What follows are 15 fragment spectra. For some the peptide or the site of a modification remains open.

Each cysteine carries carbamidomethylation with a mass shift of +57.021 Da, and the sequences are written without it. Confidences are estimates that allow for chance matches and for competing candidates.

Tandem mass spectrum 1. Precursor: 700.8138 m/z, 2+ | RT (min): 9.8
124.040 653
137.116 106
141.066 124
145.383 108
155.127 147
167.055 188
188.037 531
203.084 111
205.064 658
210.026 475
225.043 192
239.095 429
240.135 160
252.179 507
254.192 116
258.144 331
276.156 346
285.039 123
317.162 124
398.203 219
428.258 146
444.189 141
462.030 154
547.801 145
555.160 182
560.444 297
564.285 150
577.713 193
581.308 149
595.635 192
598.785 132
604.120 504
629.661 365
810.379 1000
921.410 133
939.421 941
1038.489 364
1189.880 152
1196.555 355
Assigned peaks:
  137.116 y_1-H2O
  141.066 b_2-CH4SO
  155.127 y_1
  205.064 b_2
  240.135 internal GTV-H2O
  252.179 y_2
  258.144 internal GTV
  398.203 b_5-CH4SO
  444.189 b_5-H2O
  564.285 y_5-NH3
  581.308 y_5
  598.785 y_12++
  810.379 y_8
  921.410 y_9-H2O
  939.421 y_9
  1038.489 y_10
  1196.555 y_12
Proposed peptide: GM(ox)GTVEGGDQSNPK(+8) (prob. 99%)
Precursor error: +0.1 ppm | Backbone bonds with an ion: 7 of 13 | Taxon: Homo sapiens

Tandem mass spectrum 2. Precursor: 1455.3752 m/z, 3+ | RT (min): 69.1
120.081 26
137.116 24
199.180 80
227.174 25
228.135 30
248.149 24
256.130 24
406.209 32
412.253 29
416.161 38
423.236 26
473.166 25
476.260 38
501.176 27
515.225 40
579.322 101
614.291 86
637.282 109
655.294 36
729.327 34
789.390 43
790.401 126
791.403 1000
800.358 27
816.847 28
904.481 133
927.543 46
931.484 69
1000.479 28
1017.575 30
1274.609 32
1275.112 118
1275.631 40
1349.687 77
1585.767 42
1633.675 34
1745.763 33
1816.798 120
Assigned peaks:
  120.081 immonium F
  137.116 y_1-H2O
  199.180 a_2
  227.174 b_2
  256.130 internal PGT
  501.176 internal PDCQ
  515.225 internal PGTCV
  579.322 y_4
  614.291 internal PGTCVV
  637.282 internal PDCQK(+8)
  791.403 y_6
  816.847 b_13++
  904.481 y_7
  1017.575 y_8
  1274.609 y_23++
  1745.763 b_14
  1816.798 b_15
Proposed peptide: LITEENEEEHNFFLAPGTCVVDTGITNSQTLIPDCQK(+8)K(+8) (prob. 60%)

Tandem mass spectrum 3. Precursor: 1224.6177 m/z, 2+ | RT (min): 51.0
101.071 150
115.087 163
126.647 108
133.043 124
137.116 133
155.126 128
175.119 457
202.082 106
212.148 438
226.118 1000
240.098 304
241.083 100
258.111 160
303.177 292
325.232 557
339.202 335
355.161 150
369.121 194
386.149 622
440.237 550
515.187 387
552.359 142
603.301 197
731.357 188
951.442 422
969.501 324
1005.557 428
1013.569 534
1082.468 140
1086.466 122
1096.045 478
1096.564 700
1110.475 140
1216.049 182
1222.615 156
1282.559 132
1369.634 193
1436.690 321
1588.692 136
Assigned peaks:
  101.071 immonium Q
  133.043 immonium C(cam)
  137.116 y_1-H2O
  155.126 y_1
  212.148 y_2
  240.098 b_2-H2O
  241.083 b_2-NH3
  258.111 b_2
  325.232 y_3
  339.202 internal PQL
  355.161 b_3
  552.359 y_5
  731.357 b_13-H2O++
  969.501 y_9
Proposed peptide: EQPQLTSTCHIAISNSENLLGK(+8) (prob. 90%)
Precursor error: +0.1 ppm | Backbone bonds with an ion: 7 of 21 | Taxon: Homo sapiens

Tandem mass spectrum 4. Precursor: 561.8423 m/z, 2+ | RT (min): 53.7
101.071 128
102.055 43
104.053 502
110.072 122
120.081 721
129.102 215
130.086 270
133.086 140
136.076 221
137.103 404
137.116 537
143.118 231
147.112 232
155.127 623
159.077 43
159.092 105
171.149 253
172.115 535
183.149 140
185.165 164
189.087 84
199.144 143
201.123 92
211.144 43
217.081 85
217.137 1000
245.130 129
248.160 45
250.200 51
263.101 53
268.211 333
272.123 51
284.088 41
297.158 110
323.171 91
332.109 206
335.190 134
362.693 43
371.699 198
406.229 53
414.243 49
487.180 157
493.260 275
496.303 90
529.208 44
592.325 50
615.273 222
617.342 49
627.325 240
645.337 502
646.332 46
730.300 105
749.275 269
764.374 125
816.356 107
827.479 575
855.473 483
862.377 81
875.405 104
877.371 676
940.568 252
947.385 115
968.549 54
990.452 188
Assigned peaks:
  120.081 immonium F
  137.116 y_1-H2O
  155.127 y_1
  250.200 y_2-H2O
  268.211 y_2
  297.158 b_2-NH3
  323.171 b_5++
  362.693 b_6-H2O++
  371.699 b_6++
  617.342 a_5
  627.325 b_5-H2O
  645.337 b_5
  827.479 a_7
  855.473 b_7
  940.568 a_8
  968.549 b_8
Proposed peptide: FR(+10)FPSPILK(+8) (prob. 98%)
Precursor error: -1.4 ppm | Backbone bonds with an ion: 4 of 8 | Taxon: Homo sapiens

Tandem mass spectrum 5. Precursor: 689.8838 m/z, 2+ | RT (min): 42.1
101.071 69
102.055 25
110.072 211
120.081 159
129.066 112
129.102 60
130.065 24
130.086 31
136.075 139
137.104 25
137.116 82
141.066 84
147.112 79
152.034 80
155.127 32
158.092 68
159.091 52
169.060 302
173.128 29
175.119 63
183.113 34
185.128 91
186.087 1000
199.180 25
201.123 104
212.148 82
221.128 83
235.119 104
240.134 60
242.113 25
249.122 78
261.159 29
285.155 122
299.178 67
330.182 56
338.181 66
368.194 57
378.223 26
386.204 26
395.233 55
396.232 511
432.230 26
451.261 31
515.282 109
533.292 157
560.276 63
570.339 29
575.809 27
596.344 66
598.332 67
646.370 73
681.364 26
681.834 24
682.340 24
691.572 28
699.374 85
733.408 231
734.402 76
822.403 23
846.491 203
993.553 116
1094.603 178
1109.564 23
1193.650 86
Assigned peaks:
  101.071 immonium Q
  110.072 immonium H
  120.081 immonium F
  137.116 y_1-H2O
  155.127 y_1
  158.092 a_2
  169.060 b_2-NH3
  173.128 internal VT-CO
  183.113 internal VT-H2O
  186.087 b_2
  201.123 internal VT
  212.148 y_2
  221.128 internal TF-CO
  235.119 internal HP
  242.113 internal PSG
  249.122 internal TF
  261.159 internal FL
  285.155 b_3
  299.178 y_3
  338.181 internal SIH
  368.194 b_4-H2O
  378.223 y_4-H2O
  386.204 b_4
  396.232 y_4
  515.282 y_5-H2O
  533.292 y_5
  646.370 y_6
  681.364 precursor-NH3++
  733.408 y_7
  846.491 y_8
  993.553 y_9
  1094.603 y_10
Proposed peptide: GQVTFLSIHPSGK(+8) (prob. 99%)
Precursor error: +2.5 ppm | Backbone bonds with an ion: 11 of 12 | Taxon: Homo sapiens

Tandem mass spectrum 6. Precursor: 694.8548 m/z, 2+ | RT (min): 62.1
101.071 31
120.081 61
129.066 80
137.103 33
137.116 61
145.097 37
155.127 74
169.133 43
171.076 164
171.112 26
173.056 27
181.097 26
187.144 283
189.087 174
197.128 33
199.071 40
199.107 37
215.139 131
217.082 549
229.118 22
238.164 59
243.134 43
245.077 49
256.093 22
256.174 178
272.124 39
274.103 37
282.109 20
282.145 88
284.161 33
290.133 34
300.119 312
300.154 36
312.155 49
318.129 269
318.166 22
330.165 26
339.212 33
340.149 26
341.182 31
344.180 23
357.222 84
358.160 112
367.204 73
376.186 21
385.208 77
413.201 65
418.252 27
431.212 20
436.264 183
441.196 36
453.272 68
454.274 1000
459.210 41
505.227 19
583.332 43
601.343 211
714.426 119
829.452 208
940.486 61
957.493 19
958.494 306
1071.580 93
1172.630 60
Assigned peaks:
  120.081 immonium F
  137.116 y_1-H2O
  155.127 y_1
  171.112 internal PT-CO
  181.097 internal PT-H2O
  187.144 internal TL-CO
  189.087 a_2
  197.128 internal TL-H2O
  199.071 b_2-H2O
  199.107 internal PT
  215.139 internal TL
  217.082 b_2
  229.118 internal DL
  238.164 y_2-H2O
  243.134 internal LE
  245.077 internal ED
  256.174 y_2
  282.145 internal PTT-H2O
  290.133 a_3
  300.119 b_3-H2O
  300.154 internal PTT
  312.155 internal DTL-H2O
  318.129 b_3
  330.165 internal DTL
  339.212 y_3-H2O
  340.149 internal LED-H2O
  344.180 internal TLE
  357.222 y_3
  358.160 internal LED
  376.186 internal DLF
  413.201 b_4-H2O
  431.212 b_4
  436.264 y_4-H2O
  454.274 y_4
  459.210 internal DTLE
  505.227 internal EDLF
  583.332 y_5-H2O
  601.343 y_5
  714.426 y_6
  829.452 y_7
  940.486 y_8-H2O
  958.494 y_8
  1071.580 y_9
  1172.630 y_10
Proposed peptide: TDTLEDLFPTTK(+8) (prob. 99%)
Precursor error: -0.8 ppm | Backbone bonds with an ion: 10 of 11 | Taxon: Homo sapiens

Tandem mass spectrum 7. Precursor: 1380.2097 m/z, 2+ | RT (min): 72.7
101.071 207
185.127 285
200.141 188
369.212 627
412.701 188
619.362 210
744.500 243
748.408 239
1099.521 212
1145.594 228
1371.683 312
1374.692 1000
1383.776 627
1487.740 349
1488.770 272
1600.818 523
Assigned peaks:
  101.071 immonium Q
  185.127 b_2
  369.212 y_3
  619.362 y_5
  748.408 y_6
  1371.683 precursor-NH3++
  1374.692 y_12
Proposed peptide: LAQENEVDFILLGGDLFHENK(+8)PSR(+10) (prob. 60%)

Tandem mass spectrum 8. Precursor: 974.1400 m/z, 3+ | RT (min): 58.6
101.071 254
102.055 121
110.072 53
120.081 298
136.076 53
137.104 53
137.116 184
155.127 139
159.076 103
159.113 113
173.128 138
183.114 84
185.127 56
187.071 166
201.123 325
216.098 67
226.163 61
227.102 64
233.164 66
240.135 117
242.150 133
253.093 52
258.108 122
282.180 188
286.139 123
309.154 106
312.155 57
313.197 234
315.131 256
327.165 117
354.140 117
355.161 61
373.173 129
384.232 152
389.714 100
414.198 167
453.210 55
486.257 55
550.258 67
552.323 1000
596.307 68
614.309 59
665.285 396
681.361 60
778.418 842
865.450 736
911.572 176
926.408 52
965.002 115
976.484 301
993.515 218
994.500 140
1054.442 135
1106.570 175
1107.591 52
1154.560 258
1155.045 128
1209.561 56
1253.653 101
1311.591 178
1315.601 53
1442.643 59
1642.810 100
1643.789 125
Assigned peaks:
  101.071 immonium Q
  102.055 immonium E
  110.072 immonium H
  120.081 immonium F
  136.076 immonium Y
  137.116 y_1-H2O
  155.127 y_1
  159.076 internal AS
  173.128 a_2
  183.114 b_2-H2O
  187.071 internal GE
  201.123 b_2
  216.098 internal QS
  226.163 y_2
  227.102 internal PE
  240.135 internal PAA
  242.150 internal LQ
  253.093 internal HD
  258.108 internal EQ
  282.180 b_3-H2O
  286.139 internal VGE
  312.155 internal PDV
  313.197 y_3
  315.131 internal GEQ
  327.165 internal PAAS
  354.140 internal THD
  355.161 internal EQP
  373.173 internal SVGE
  384.232 y_4
  389.714 y_8++
  414.198 internal VGEQ
  453.210 internal DVTH
  486.257 b_5
  550.258 internal PDVTH
  552.323 y_6
  596.307 b_6-H2O
  614.309 b_6
  665.285 internal PDVTHD
  681.361 y_7
  778.418 y_8
  865.450 y_9
  976.484 y_10-NH3
  993.515 y_10
  1209.561 y_22-NH3++
  1253.653 y_12
  1642.810 y_15
Proposed peptide: LSVGEQPDVTHDPYEFLQSPEPAASAK(+8) (prob. 99%)
Precursor error: -1.2 ppm | Backbone bonds with an ion: 14 of 26 | Taxon: Homo sapiens

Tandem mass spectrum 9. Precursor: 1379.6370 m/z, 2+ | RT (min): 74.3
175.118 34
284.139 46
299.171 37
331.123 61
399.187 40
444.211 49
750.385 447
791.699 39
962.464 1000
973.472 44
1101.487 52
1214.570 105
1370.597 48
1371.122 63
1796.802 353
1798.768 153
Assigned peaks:
  175.118 y_1
  284.139 internal PW
  331.123 b_4
  444.211 b_5
  750.385 y_8
  962.464 y_10
  1101.487 y_20++
  1214.570 y_22++
  1371.122 precursor-NH3++
  1796.802 b_16
Proposed peptide: ASGDLIPWTVSEQFQDPDFGGLSGGR and a sodium ion in place of a proton (+21.982 Da), position not fixed by the fragments (prob. 40%)

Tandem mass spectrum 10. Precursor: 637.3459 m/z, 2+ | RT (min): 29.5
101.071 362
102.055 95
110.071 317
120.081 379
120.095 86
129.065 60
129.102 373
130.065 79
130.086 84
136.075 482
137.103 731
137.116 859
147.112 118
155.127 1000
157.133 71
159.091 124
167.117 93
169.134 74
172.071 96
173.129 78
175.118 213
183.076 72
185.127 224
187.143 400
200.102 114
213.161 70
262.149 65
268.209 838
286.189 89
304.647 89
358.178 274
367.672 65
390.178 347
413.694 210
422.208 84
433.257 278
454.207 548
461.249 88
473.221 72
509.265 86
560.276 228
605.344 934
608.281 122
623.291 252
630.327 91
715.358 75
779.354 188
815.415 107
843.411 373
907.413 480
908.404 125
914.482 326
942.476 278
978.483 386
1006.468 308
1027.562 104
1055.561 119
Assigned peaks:
  101.071 immonium Q
  120.081 immonium F
  137.116 y_1-H2O
  155.127 y_1
  268.209 y_2
  286.189 a_2
  390.178 b_6++
  433.257 a_3
  454.207 b_7++
  461.249 b_3
  560.276 b_9++
  605.344 precursor-CH4SO++
  608.281 b_4
  779.354 b_6
  843.411 b_7-CH4SO
  907.413 b_7
  942.476 b_8-CH4SO
  978.483 a_8
  1006.468 b_8
  1055.561 b_9-CH4SO
Proposed peptide: R(+10)FFM(ox)GNQVLK(+8) (prob. 99%)
Precursor error: +0.4 ppm | Backbone bonds with an ion: 6 of 9 | Taxon: Homo sapiens

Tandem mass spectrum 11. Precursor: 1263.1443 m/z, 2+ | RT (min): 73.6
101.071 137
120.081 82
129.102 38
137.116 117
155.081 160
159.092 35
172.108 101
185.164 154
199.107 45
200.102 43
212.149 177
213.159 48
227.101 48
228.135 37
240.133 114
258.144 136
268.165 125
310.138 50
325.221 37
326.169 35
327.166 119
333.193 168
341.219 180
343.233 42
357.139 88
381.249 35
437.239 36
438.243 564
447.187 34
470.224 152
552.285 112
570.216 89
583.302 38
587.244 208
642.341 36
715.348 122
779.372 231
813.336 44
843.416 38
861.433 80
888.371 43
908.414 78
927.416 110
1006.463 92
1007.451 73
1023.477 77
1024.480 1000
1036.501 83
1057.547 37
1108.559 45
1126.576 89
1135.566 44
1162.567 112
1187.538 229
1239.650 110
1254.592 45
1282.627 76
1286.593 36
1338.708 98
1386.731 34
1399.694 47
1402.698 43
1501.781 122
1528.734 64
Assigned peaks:
  120.081 immonium F
  137.116 y_1-H2O
  185.164 internal LV-CO
  199.107 internal PE-CO
  212.149 y_2
  213.159 internal LV
  227.101 internal PE
  240.133 b_3-H2O
  258.144 b_3
  310.138 internal PPD
  438.243 y_4
  552.285 y_5
  587.244 internal PPDYN
  715.348 y_6
  843.416 b_8-H2O
  861.433 b_8
  1006.463 y_9-H2O
  1007.451 y_9-NH3
  1024.480 y_9
  1126.576 b_10
  1187.538 y_10
  1399.694 y_12
  1528.734 y_13
Proposed peptide: LGSLVDEFK(+8)ELVYPPDYNPEGK(+8) (prob. 99%)
Precursor error: +1.3 ppm | Backbone bonds with an ion: 10 of 21 | Taxon: Homo sapiens

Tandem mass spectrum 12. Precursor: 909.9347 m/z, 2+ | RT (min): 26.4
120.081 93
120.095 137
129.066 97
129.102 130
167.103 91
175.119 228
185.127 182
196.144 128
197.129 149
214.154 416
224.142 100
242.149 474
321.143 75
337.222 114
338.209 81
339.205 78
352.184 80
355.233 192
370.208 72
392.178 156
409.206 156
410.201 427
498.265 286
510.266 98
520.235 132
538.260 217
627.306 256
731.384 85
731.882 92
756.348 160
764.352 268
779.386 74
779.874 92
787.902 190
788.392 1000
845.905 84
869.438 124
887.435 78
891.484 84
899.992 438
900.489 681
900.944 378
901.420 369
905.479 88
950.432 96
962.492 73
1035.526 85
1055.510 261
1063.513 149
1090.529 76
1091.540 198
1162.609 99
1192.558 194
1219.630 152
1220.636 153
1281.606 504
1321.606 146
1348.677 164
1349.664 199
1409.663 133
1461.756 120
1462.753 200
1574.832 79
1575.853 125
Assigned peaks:
  129.066 b_2
  185.127 y_1
  242.149 y_2
  370.208 y_3
  410.201 b_4
  498.265 y_4
  510.266 a_5
  538.260 b_5
  627.306 y_5
  756.348 y_6
  764.352 b_7
  779.386 y_12-H2O++
  779.874 y_12-NH3++
  788.392 y_12++
  845.905 y_13++
  869.438 y_7
  901.420 precursor-NH3++
  950.432 b_8
  1035.526 a_9
  1055.510 y_8
  1063.513 b_9
  1192.558 b_10
  1281.606 y_10
  1321.606 b_11
  1409.663 y_11
Proposed peptide: AGDR(+10)QPEWLEEQQGR(+10) (prob. 99%)
Precursor error: -0.6 ppm | Backbone bonds with an ion: 12 of 14 | Taxon: Homo sapiens

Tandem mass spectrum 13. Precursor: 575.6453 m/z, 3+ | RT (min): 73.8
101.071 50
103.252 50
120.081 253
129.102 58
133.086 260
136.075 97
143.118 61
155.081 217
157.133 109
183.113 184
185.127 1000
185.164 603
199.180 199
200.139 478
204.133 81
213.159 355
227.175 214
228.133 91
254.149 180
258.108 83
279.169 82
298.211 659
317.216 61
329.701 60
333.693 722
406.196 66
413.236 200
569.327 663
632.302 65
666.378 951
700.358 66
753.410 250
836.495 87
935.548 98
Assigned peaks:
  101.071 immonium Q
  120.081 immonium F
  155.081 internal PG
  185.127 y_1
  185.164 internal VL-CO
  200.139 a_2
  213.159 internal VL
  228.133 b_2
  254.149 internal PGV
  258.108 internal QE
  333.693 y_6++
  413.236 y_3
  569.327 y_5
  632.302 b_5
  666.378 y_6
  753.410 y_7
Proposed peptide: NLQEFLGGLSPGVLDR(+10) (prob. 90%)
Precursor error: +0.5 ppm | Backbone bonds with an ion: 7 of 15 | Taxon: Homo sapiens

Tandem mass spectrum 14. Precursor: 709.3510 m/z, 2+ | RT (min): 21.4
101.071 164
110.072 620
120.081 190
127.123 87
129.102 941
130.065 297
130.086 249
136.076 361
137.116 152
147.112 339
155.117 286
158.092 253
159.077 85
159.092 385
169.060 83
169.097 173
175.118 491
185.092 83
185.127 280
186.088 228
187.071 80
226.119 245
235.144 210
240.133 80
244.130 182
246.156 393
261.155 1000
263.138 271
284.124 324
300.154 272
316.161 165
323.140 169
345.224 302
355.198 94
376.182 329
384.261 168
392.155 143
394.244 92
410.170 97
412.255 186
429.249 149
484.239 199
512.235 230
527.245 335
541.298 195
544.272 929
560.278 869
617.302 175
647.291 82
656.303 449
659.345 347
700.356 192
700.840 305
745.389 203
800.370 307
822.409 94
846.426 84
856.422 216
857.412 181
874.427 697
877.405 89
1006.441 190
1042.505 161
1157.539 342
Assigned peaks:
  120.081 immonium F
  127.123 a_1
  129.102 y_1-H2O
  130.086 y_1-NH3
  147.112 y_1
  155.117 b_1
  244.130 y_2-NH3
  261.155 y_2
  284.124 internal PAD
  376.182 y_3
  384.261 a_4
  394.244 b_4-H2O
  412.255 b_4
  527.245 y_5-NH3
  541.298 b_5
  544.272 y_5
  700.840 precursor-NH3++
  745.389 b_7
  856.422 b_8-H2O
  857.412 b_8-NH3
  874.427 b_8
  877.405 y_8
  1006.441 y_9
  1157.539 b_11
Proposed peptide: (+26)-KGTVEGFEPADNK (prob. 25%)

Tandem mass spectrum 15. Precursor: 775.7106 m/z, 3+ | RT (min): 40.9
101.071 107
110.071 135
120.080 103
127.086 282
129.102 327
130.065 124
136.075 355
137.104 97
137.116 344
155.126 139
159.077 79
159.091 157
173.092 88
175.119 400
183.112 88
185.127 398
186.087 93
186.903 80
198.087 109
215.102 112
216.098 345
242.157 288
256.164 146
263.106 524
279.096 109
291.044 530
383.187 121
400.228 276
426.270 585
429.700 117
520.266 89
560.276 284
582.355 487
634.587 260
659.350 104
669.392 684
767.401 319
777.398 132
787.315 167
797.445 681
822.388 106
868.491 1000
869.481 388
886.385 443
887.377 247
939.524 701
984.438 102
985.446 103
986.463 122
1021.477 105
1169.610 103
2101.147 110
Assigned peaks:
  101.071 immonium Q
  110.071 immonium H
  159.091 immonium W
  173.092 internal TA
  185.127 y_1
  186.087 internal AN
  198.087 internal NT-H2O
  215.102 internal VD
  216.098 internal NT
  256.164 y_2
  426.270 y_4
  582.355 y_6
  669.392 y_7
  787.315 b_7
  797.445 y_8
  822.388 b_8-CH4SO
  868.491 y_9
  886.385 b_8
  939.524 y_10
  985.446 b_9
Proposed peptide: SWM(ox)HTAGVVDANTAAQSGVGLAR(+10) (prob. 75%); or SW(ox)MHTAGVVDANTAAQSGVGLAR(+10) (prob. 20%)
The site of the modification is ambiguous.
Taxon: Homo sapiens

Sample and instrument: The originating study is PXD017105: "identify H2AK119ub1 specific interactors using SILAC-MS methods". Material from Homo sapiens was analysed. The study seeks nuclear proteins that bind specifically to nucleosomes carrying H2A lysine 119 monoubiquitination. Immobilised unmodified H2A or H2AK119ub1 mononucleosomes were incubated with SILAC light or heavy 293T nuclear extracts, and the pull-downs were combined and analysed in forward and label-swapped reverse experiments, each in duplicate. Experimental condition: strain: HEK293T; material: nuclear extract pull-down; extract: mononucleosome pull-down, in-gel digest; bait: H2AK119ub1 mononucleosome and unmodified H2A mononucleosome mixed. Digest: trypsin. The fragmentation method was HCD, and the measurements were made on Q Exactive.